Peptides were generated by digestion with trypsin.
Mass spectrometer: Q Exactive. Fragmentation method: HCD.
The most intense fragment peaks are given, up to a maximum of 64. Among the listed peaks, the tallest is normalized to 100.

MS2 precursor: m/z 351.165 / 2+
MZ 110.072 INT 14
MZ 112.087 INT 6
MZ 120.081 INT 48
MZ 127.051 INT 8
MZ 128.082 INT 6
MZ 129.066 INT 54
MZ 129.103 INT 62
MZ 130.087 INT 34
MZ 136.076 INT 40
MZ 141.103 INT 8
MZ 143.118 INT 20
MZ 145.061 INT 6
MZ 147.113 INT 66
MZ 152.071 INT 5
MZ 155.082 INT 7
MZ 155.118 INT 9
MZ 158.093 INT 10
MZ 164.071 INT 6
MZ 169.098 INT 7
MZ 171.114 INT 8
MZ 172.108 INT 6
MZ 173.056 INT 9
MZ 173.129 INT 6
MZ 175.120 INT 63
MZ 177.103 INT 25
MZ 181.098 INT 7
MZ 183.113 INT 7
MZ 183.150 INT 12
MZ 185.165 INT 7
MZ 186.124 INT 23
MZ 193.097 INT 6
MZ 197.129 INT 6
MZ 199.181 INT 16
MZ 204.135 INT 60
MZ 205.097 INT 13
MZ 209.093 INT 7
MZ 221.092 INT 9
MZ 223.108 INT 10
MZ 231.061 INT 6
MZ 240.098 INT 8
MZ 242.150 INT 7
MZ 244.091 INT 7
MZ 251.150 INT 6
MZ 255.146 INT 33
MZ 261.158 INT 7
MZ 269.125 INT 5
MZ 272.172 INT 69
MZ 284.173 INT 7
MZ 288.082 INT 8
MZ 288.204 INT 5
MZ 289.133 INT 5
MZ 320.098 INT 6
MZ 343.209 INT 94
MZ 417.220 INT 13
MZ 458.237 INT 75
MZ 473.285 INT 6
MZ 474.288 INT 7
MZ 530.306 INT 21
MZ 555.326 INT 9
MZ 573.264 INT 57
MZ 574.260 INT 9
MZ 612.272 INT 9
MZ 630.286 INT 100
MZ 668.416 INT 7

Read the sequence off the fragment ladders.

The precursor appears at m/z 351.165 with charge 2+; its neutral mass is 700.315 Da.

Starting from water plus a proton (19.018), the y series reads from the C-terminus:
y1 175.120: +156.102 = R
y2 272.172: +97.052 = P
y3 343.209: +71.037 = A
y4 458.237: +115.028 = D
y5 573.264: +115.027 = D
y6 630.286: +57.022 = G
What is left from the last y ion to MH+: 71.04 = A

The b series goes from the N-terminus, and its starting value is a proton (1.007):
b? 129.066: +128.059 = a gap (could be Q, or A + G, in either order)
b? 244.091: +115.025 = D

The matching sequence is AGDDAPR, which has a calculated mass of 700.314 Da.

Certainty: 99%
Interpreted peaks: 630.286 [y6] | 343.209 [y3] | 458.237 [y4] | 272.172 [y2] | 175.120 [y1] | 573.264 [y5] | 129.066 [b2] | 255.146 [y2-NH3] | 158.093 [y1-NH3] | 173.056 [GD internal] | 612.272 [y6-H2O] | 141.103 [AP-CO internal] | 288.082 [GDD internal] | 244.091 [b3] | 169.098 [AP internal] | 145.061 [GD-CO internal] | 231.061 [DD internal] | 112.087 [imm(R-NH3)]